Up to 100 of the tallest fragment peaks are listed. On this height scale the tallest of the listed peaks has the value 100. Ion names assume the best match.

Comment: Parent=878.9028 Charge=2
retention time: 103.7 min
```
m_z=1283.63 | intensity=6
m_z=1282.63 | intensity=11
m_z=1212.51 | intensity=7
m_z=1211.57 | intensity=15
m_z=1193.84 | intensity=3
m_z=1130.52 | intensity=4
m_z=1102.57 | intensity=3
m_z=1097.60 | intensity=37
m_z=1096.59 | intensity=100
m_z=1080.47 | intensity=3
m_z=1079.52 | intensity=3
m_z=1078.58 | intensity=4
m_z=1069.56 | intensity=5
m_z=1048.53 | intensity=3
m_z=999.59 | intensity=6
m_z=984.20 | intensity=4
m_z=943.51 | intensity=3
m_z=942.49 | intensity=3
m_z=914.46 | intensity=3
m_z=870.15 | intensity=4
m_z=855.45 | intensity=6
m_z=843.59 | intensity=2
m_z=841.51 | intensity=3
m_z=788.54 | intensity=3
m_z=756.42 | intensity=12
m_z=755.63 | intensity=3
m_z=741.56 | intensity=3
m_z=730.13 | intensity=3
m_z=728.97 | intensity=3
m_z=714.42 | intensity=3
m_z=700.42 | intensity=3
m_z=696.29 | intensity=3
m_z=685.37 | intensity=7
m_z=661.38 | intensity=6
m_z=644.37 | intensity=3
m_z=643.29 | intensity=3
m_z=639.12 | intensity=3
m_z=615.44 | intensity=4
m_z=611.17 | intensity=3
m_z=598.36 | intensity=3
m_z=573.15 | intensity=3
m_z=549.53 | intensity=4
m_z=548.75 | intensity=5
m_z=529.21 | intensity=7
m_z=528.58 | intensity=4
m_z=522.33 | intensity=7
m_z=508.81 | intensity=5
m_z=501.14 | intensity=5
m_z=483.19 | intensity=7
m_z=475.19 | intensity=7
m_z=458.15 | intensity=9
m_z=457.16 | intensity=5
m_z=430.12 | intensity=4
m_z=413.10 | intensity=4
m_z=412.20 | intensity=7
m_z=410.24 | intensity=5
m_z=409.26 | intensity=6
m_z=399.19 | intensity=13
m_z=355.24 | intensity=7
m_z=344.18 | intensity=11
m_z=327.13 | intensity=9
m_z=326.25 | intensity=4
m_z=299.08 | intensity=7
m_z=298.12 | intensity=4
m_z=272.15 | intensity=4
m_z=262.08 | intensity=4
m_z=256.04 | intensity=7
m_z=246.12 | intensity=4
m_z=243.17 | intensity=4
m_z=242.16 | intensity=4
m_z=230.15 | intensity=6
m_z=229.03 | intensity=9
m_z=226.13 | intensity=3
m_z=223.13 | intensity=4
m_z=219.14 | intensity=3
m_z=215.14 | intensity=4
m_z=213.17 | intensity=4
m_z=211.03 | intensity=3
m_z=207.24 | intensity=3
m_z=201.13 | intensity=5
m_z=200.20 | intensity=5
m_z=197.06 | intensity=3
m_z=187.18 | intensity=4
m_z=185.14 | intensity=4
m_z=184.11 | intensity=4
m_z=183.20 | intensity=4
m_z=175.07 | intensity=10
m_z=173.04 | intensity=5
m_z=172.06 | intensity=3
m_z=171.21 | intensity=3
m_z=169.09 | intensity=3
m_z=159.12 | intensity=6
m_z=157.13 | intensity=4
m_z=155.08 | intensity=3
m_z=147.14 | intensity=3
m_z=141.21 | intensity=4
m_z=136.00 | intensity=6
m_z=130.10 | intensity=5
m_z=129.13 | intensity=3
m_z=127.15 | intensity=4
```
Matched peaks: 175.07 y1 +R | 262.08 y2 +S | 409.26 y3 +F | 522.33 y4 +L | 685.37 y5 +Y | 756.42 y6 +A | 855.45 y7 +V | 942.49 y8 +S | 999.59 y9 +G | 1096.59 y10 +P | 1211.57 y11 +D | 1282.63 y12 +A | 229.03 b3 +NGG | 344.18 b4 +N(+0.98) | 475.19 b5 +M | 661.38 b7 +AD | 157.13 y1-H2O | 1078.58 y10-H2O | 155.08 b2-NH3 | 211.03 b3-H2O | 327.13 b4-NH3 | 457.16 b5-H2O | 458.15 b5-NH3 | 529.21 b6-NH3 | 643.29 b7-H2O | 136.00 immonium Y | 1097.60 y10 M+1 | 1212.51 y11 M+1 | 1283.63 y12 M+1
Candidate: NGGN(+0.98)MADPGSVAYLFSR 45%; or N(+0.98)GGNMADPGSVAYLFSR 45%
Observed mass: 1755.791 Da

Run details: Derived from Mycolicibacterium smegmatis. Sample conditions: material: whole cells; medium: Middlebrook 7H9; time: mid-exponential phase (OD600 0.8); genotype: nagA deletion mutant. Proteins were cut into peptides with trypsin. The experiment used Orbitrap Fusion as its mass spectrometer. The fragment scans are low resolution (about ±0.5 m/z).